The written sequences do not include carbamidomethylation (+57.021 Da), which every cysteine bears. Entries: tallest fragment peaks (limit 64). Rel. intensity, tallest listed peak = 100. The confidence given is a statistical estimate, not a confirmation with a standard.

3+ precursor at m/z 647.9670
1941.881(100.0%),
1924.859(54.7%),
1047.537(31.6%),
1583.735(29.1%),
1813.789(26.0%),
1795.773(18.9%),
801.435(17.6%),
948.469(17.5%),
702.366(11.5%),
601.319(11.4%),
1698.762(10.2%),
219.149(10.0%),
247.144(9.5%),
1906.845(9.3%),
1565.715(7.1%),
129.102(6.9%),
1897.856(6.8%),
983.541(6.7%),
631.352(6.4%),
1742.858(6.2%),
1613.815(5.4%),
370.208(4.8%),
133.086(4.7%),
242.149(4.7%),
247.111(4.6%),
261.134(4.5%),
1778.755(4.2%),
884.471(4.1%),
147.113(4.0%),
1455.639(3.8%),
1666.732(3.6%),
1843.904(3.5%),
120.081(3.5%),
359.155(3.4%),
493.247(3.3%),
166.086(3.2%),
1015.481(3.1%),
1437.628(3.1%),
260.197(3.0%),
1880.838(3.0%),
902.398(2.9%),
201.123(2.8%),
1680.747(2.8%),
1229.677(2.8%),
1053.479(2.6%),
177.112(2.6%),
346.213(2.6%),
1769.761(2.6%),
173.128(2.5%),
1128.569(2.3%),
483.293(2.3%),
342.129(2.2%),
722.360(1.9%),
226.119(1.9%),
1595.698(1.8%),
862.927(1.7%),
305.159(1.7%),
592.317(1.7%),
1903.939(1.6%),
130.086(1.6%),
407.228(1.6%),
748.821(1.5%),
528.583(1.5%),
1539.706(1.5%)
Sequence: KDDPVTNLNNAFEVAEK, carrying a calcium ion in place of two protons (+37.947 Da) at an undetermined site
P(correct): 40%
Fragment ions: 147.113 = y1 | 1583.735 = y14 | 528.583 = y14^3 | 1698.762 = y15 | 1813.789 = y16 | 359.155 = b3 | 748.821 = b13^2 | 1595.698 = b14 | 1666.732 = b15 | 1795.773 = b16 | 129.102 = y1-H2O | 130.086 = y1-NH3 | 1565.715 = y14-H2O | 1680.747 = y15-H2O | 226.119 = b2-H2O | 342.129 = b3-NH3 | 1778.755 = b16-NH3 | 1941.881 = p | 120.081 = imm F

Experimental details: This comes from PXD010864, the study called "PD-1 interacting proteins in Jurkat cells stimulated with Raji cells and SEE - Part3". Source species: Homo sapiens. The sample: strain: Jurkat T cells with Raji B cells; material: cell lysate; extract: Strep-Tactin affinity purification of PD-1 complexes. For digestion, trypsin was used. Run on Orbitrap Fusion Lumos. Where isotope peaks gave a fragment's charge, it was converted to its singly charged m/z.